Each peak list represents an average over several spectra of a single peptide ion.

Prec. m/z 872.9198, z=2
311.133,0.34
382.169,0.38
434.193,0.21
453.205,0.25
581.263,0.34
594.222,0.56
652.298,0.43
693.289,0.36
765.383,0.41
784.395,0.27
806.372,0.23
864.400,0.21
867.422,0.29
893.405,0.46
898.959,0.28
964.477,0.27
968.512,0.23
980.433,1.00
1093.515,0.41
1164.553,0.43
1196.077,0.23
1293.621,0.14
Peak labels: b2 = 311.133 | b3 = 382.169 | y4 = 434.193 | b4 = 453.205 | b5 = 581.263 | y5 = 594.222 | b6 = 652.298 | y6 = 693.289 | b7 = 765.383 | y7 = 806.372 | p-NH3++ = 864.400 | y8 = 893.405 | y9 = 980.433 | y10 = 1093.515 | y11 = 1164.553 | b12-H2O = 1293.621
Best candidate: YFAAQALSSLVC(+57.02)N(+0.98)GSR, firm, 99%
PTMs: carbamidomethylation on C12 and deamidation on N13 | Elemental formula: C75H117N21O25S | Monoisotopic mass: 1743.8250 Da | Intensity explained: 80% | Bond coverage: 11 of 15 | Order not fixed by the main ion series: Y1-F2, N13-R16

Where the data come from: The sample derives from Zea mays. The technique used to fragment the peptides was CID.